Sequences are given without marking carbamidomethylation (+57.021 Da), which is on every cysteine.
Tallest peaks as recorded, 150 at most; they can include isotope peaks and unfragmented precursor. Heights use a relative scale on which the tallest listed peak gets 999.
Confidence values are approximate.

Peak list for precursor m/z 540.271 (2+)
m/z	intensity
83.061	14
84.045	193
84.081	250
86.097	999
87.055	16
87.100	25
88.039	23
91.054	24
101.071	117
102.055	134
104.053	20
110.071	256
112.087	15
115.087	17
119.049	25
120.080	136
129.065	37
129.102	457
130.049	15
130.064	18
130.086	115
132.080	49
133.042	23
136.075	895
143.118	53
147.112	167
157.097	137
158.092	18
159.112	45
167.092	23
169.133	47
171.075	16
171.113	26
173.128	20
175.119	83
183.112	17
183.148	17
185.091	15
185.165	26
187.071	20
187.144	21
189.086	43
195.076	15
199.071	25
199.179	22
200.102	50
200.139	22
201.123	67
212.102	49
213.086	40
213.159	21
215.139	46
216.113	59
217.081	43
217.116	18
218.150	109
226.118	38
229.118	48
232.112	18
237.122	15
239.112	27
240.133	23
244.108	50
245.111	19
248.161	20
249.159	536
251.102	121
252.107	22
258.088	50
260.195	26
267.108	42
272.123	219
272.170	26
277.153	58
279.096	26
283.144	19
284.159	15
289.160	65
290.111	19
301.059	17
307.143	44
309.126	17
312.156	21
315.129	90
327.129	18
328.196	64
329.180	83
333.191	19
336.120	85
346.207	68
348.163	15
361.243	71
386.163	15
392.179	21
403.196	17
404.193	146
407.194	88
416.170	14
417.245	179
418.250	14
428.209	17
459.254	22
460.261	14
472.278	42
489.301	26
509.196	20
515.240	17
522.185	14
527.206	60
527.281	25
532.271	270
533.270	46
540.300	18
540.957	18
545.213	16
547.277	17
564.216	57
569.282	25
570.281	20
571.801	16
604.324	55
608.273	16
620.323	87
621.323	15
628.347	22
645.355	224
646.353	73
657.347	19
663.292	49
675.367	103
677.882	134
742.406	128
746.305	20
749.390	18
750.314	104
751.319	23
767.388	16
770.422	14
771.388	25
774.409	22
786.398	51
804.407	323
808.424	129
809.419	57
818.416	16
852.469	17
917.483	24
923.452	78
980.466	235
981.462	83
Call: VGDYIDAQAK
Match confidence: near certain
Mods: none
Theoretical neutral mass: 1078.5295 Da
Backbone bonds with an ion: 9 of 9
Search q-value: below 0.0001
Measured neutral mass: 1078.527 Da
Assignments:
84.05  imm. Q-NH3
84.08  imm. K-NH3
86.10  imm. L/I
87.10  imm. L/I+i
88.04  imm. D
101.07  imm. Q
129.10  a2
130.09  y1-NH3
136.08  imm. Y
147.11  y1
157.10  b2
187.07  internal DA
200.10  internal AQ
200.14  y2-H2O
201.12  y2-NH3
218.15  y2
229.12  internal ID
249.16  internal YI-CO
251.10  internal DY-CO
252.11  internal DY-CO+i
272.12  b3
277.15  internal YI
279.10  internal DY
315.13  internal DAQ
328.20  y3-H2O
329.18  y3-NH3
336.12  internal GDY
346.21  y3
386.16  internal DAQA
392.18  internal DYI
417.25  y4
418.25  y4+i
515.24  y5-NH3
532.27  y5
533.27  y5+i
645.36  y6
646.35  y6+i
663.29  b6
808.42  y7
923.45  y8
980.47  y9
981.46  y9+i

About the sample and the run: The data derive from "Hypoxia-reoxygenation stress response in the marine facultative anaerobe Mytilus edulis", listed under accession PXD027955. Species sampled: Mytilus edulis. Recorded for this sample: material: digestive gland mitochondria; extract: phosphoprotein enrichment; treatment: normoxic control. The proteins were cleaved with trypsin. The experiment used Q Exactive as its mass spectrometer.